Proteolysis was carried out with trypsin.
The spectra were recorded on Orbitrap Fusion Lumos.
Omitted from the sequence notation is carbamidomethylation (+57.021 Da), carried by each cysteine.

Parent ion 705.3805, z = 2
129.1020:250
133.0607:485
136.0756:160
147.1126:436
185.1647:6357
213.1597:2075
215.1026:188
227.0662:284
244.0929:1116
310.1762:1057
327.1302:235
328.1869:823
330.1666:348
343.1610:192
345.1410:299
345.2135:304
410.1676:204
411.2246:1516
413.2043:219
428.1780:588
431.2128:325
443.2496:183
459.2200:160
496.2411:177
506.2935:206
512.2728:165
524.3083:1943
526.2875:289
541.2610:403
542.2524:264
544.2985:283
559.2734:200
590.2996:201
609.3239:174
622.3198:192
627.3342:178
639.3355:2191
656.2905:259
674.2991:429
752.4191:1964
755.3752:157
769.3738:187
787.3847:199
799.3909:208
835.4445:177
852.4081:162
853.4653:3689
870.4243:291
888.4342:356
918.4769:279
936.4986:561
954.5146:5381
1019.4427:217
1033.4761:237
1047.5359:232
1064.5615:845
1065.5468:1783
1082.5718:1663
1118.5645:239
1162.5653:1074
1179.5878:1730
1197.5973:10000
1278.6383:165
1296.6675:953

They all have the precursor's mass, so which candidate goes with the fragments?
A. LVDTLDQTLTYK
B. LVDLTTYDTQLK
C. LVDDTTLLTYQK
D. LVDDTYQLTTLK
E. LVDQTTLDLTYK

Answer: E

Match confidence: confident
Ions assigned:
y(1): 147.1126
y(2): 310.1762
y(3): 411.2246
y(4): 524.3083
y(5): 639.3355
y(6): 752.4191
y(7): 853.4653
y(8): 954.5146
y(9): 1082.5718
y(10): 1197.5973
y(11): 1296.6675
b(2): 213.1597
b(3): 328.1869
y(1)-18: 129.1020
y(4)-18: 506.2935
y(8)-18: 936.4986
y(9)-18: 1064.5615
y(9)-17: 1065.5468
y(10)-18: 1179.5878
y(10)-18(2+): 590.2996
a(2): 185.1647
int VD: 215.1026
int DQ: 244.0929
int DQT-18: 327.1302
int TLD: 330.1666
int VDQ: 343.1610
int DQT: 345.1410
int TTLD: 431.2128
int TLDL: 443.2496
imm(Y): 136.0756